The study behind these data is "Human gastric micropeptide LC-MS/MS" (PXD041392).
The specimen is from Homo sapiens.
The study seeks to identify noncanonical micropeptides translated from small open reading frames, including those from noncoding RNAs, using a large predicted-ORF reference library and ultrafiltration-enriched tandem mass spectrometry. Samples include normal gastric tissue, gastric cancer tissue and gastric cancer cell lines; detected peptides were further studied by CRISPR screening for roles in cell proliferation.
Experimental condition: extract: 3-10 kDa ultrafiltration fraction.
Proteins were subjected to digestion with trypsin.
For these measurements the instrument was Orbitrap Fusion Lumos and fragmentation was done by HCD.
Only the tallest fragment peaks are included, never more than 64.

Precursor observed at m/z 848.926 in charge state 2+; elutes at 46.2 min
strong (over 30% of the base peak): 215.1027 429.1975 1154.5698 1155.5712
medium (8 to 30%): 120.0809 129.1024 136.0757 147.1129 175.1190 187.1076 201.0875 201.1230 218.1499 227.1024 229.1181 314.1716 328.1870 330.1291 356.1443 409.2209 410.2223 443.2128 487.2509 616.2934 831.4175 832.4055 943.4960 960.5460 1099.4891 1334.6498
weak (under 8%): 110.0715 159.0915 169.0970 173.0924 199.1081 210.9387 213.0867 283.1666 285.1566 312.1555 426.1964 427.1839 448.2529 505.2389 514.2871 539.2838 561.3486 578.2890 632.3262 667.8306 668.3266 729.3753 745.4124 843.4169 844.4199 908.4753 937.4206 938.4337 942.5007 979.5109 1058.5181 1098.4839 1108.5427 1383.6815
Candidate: VDVDIPDVNIEGPDAK selected as M+1
How sure: possible, 55%
Also possible: VDIDVPDVNIEGPDAK selected as M+1 (unlikely, 35%); something unlisted (unlikely, 10%)
Precursor neutral mass: 1695.837 Da (M+1 peak)
Ion assignments (first sequence): y11 isotope at 1155.57; y11 at 1154.57; b2 at 215.10; b4 at 429.20; y5 at 487.25; internal DVD at 330.13; internal DVDI at 443.21; y1-H2O at 129.10; y6 at 616.29; a2 at 187.11; y2-NH3 at 201.12; y2 at 218.15; internal VDI at 328.19; b3 at 314.17; y1 at 147.11; internal PDVN at 426.20; internal PDVNIE at 668.33; y8 isotope at 844.42; y8 at 843.42; internal PDVNI at 539.28; y7 at 729.38; internal PDV at 312.16